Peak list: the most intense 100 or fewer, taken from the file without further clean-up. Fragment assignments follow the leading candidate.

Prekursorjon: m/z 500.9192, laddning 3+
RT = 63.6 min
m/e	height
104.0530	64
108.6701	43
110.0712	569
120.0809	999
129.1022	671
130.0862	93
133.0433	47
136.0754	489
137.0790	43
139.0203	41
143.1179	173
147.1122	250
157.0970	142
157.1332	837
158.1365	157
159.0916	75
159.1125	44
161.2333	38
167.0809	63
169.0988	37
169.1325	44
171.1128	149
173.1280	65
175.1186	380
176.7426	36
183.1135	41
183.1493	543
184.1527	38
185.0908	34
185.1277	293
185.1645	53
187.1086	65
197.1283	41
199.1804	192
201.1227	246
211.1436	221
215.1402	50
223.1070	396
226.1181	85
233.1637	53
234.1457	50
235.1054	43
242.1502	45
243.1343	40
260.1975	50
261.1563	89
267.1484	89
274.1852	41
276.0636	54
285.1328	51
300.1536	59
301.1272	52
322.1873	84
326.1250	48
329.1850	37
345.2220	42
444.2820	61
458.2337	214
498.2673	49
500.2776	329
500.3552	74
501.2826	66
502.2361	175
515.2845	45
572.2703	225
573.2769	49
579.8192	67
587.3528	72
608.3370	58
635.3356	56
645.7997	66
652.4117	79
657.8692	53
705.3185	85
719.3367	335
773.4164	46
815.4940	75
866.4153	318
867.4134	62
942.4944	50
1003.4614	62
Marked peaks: 104.0530 imm(M), 110.0712 imm(H), 120.0809 imm(F), 175.1186 y1, 183.1493 a2, 184.1527 a2+i, 211.1436 b2, 326.1250 internal-GMH, 458.2337 y4, 498.2673 b5, 572.2703 y5, 573.2769 y5+i, 635.3356 b6, 645.7997 y11(2+), 719.3367 y6, 866.4153 y7, 867.4134 y7+i, 1003.4614 y8
ID: PLVGMHFFNPADR
Probability: 99%
Other contenders: none close
Modifications: none
Molecular formula: C69H101N19O17S
Precursor mass error: +0.9 ppm
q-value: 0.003
Order not shown by the fragments: P1-L2, V3-M5, P10-D12

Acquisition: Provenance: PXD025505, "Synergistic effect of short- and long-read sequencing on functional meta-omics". The enzyme used for digestion was trypsin. The experiment used Q Exactive HF as its mass spectrometer.